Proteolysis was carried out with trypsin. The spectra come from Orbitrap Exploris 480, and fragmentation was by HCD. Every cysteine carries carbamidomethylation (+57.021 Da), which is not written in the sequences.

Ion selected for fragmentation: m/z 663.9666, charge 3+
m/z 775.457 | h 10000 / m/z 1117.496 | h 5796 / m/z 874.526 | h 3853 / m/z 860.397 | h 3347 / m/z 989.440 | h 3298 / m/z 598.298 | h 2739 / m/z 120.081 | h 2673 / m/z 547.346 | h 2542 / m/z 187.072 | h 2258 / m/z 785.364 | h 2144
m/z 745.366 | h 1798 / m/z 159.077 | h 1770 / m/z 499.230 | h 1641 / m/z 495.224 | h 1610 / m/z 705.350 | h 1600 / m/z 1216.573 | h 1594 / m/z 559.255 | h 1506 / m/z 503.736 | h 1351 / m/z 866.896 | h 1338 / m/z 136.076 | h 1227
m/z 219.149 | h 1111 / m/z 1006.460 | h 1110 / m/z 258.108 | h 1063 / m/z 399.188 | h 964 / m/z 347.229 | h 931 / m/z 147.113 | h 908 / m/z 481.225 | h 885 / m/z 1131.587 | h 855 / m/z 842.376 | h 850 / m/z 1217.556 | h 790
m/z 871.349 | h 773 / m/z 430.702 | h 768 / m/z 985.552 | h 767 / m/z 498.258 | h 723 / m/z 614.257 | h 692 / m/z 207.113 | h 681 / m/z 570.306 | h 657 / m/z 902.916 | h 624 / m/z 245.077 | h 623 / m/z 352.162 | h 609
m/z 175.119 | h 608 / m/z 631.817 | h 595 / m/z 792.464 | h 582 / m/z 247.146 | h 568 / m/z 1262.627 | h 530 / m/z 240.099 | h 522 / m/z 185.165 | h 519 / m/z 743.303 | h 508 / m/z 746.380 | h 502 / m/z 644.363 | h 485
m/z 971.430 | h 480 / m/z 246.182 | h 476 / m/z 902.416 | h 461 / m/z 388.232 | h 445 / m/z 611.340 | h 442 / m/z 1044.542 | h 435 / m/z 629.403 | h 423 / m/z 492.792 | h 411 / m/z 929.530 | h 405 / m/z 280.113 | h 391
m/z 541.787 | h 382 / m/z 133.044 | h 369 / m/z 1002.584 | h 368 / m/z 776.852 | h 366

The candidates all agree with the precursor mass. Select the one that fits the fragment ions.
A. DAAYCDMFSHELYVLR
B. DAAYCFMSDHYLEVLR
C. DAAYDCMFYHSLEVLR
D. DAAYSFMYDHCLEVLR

B (DAAYCFMSDHYLEVLR). Count of matched b and y ions: 9 for A, 14 for B, 7 for C and 7 for D.

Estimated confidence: 0.99
What each peak is: 120.081 Imm-F, 133.044 Imm-C(cam), 136.076 Imm-Y, 159.077 a2, 175.119 y1, 187.072 b2, 240.099 b3-18, 258.108 b3, 629.403 y5, 631.817 y10(2+), 705.350 y11(2+), 776.852 y12-17(2+), 785.364 y12(2+), 792.464 y6, 866.896 y13(2+), 902.416 y14(2+), 902.916 y14(2+) isotope, 929.530 y7, 1044.542 y8, 1131.587 y9, 1262.627 y10
Likely co-fragmented peptide: FVDHVFDEQVIDSLTVK/3 at m/z 664.34, with 147.113 y1, 246.182 y2, 247.146 b2, 347.229 y3, 499.230 b4, 547.346 y5, 598.298 b5, 745.366 b6, 775.457 y7, 860.397 b7, 874.526 y8, 989.440 b8, 1002.584 y9, 1117.496 b9, 1216.573 b10